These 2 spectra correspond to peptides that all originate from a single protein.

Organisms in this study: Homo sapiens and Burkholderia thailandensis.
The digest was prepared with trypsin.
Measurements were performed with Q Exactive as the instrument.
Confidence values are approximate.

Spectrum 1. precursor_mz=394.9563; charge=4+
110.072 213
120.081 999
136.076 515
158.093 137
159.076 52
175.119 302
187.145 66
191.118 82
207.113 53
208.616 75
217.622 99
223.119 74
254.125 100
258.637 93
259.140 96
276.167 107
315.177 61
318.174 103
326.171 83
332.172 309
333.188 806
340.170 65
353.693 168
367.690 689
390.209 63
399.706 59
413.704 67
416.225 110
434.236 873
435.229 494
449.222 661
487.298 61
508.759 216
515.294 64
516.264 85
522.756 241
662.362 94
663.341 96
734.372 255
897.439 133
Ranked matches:
#1 FAHGLHAYFVTGTR	0.99
Identified fragments: {"110.072": "imm H", "120.081": "imm F", "136.076": "imm Y", "158.093": "y1-NH3+", "159.076": "int TG", "175.119": "y1+", "191.118": "a2+", "208.616": "y4-H2O++", "217.622": "y4++", "259.140": "y2-NH3+", "276.167": "y2+", "315.177": "y3-H2O+", "332.172": "b6++", "333.188": "y3+", "367.690": "b7++", "413.704": "y7-NH3++", "416.225": "y4-H2O+", "434.236": "y4+", "449.222": "b8++", "515.294": "y5-H2O+", "522.756": "b9++", "662.362": "y6-H2O+", "663.341": "b6+", "734.372": "b7+", "897.439": "b8+"}

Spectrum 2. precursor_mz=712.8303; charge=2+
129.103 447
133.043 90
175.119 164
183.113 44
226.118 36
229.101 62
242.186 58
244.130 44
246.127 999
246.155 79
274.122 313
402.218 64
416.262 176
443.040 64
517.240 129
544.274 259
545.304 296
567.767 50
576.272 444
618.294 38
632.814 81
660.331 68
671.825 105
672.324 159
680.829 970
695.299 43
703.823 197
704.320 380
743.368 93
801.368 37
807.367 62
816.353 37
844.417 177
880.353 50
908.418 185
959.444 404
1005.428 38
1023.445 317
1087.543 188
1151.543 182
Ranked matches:
#1 C(cam)LKDTM(ox)DEGIAR	0.99
Identified fragments: {"133.043": "a1+", "175.119": "y1+", "242.186": "int LK", "244.130": "int KD", "246.127": "a2+", "246.155": "y2+", "274.122": "b2+", "402.218": "b3+", "416.262": "y4+", "517.240": "b4+", "544.274": "y10-CH4SO++", "545.304": "y5+", "576.272": "y10++", "618.294": "b5+", "632.814": "y11++", "660.331": "y6+", "680.829": "p-CH4SO++", "703.823": "p-H2O++", "704.320": "p-NH3++", "743.368": "y7-CH4SO+", "807.367": "y7+", "816.353": "b7-CH4SO+", "844.417": "y8-CH4SO+", "880.353": "b7+", "908.418": "y8+", "959.444": "y9-CH4SO+", "1005.428": "y9-H2O+", "1023.445": "y9+", "1087.543": "y10-CH4SO+", "1151.543": "y10+"}

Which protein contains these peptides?
Biopolymer transport protein ExbB (C7S16_5175, A0AAW9CLG3, Burkholderia thailandensis).

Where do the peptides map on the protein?
CLKDTMDEGIAR (115-126), FAHGLHAYFVTGTR (213-226).

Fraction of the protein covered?
covered=26; length=242 residues; coverage=11%